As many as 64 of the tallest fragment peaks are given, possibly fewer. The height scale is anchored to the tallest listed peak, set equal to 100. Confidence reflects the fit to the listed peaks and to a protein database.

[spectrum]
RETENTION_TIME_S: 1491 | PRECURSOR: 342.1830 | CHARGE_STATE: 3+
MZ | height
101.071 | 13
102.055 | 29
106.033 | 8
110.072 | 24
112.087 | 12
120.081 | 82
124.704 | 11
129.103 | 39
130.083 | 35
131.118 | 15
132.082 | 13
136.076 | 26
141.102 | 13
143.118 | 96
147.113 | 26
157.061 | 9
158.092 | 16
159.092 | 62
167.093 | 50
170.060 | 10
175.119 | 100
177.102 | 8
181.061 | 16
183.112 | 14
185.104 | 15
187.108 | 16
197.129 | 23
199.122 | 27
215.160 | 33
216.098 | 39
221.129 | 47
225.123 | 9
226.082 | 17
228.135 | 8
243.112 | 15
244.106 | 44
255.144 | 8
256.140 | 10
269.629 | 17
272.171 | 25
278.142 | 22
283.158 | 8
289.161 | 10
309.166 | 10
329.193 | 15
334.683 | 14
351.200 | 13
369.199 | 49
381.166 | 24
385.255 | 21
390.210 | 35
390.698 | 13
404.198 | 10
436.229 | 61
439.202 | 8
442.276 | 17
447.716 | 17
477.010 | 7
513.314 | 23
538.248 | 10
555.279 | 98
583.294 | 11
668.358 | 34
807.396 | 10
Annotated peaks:
y1 +R	175.119
y2 +H(+57.02)	369.199
y2^2+	185.104
y3 +W	555.279
y3^2+	278.142
y4 +I	668.358
y4^2+	334.683
b2 +LN	228.135
y1-NH3	158.092
y3-NH3	538.248
y3-NH3^2+	269.629
y5-NH3^2+	390.698
y6-NH3^2+	447.716
immonium E	102.055
immonium H	110.072
immonium R-NH3	112.087
immonium W	159.092
Sequences that fit: {"LNEIWH(+57.02)R": "90%"}
Modifications: carbamidomethylation on H6
Monoisotopic mass: 1023.5250 Da
Error: +2.1 ppm
Bonds covered: 5 of 6
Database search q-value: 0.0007
Protein match: Chromodomain-helicase-DNA-binding protein 3 (CHD3, Q12873)
Organism: Homo sapiens
Residues whose order the peaks leave open: L1-N2

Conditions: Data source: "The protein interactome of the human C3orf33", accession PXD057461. Source organism: Homo sapiens. Experimental condition: strain: U2OS; material: cells; genotype: stable expression of 3xFlag-tagged C3orf33; treatment: anti-Flag affinity purification; medium: DMEM high glucose with 10% FBS; extract: anti-Flag bead eluate (3xFlag peptide competition). Digestion of the proteins employed trypsin. Note that the instrument was Q Exactive.